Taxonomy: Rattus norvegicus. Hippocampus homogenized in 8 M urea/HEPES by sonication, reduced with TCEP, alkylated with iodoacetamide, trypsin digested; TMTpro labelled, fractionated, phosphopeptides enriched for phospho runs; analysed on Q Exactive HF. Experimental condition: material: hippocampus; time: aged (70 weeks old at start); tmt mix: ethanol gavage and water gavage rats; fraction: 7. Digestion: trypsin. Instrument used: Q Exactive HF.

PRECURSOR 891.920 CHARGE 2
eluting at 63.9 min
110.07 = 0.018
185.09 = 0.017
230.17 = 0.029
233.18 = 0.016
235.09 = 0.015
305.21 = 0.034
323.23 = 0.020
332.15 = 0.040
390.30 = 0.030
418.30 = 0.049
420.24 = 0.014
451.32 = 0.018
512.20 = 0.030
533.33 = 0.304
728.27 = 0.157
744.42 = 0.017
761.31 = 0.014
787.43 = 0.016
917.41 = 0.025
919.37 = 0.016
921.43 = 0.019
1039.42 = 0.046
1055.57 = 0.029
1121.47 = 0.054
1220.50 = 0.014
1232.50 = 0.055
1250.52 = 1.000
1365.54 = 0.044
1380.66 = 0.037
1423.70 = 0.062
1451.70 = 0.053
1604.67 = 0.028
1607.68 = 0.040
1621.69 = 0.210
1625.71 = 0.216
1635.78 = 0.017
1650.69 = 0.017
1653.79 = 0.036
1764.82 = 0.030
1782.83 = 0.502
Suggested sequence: [+304.2071]-IDPNPVDSESAPSE, carrying a sodium ion in place of a proton (+21.982 Da) at an undetermined site - 90%
Measured neutral mass: 1781.825 Da
Marked peaks:
mz,ion
185.09,int. PS
235.09,y2
305.21,intact tag
332.15,y3
390.30,a1
418.30,b1
533.33,b2
728.27,y7
744.42,b4
1039.42,y10
1055.57,b7
1232.50,y12-H2O
1250.52,y12
1365.54,y13
1380.66,b10
1423.70,a11
1451.70,b11
1635.78,b13
1782.83,p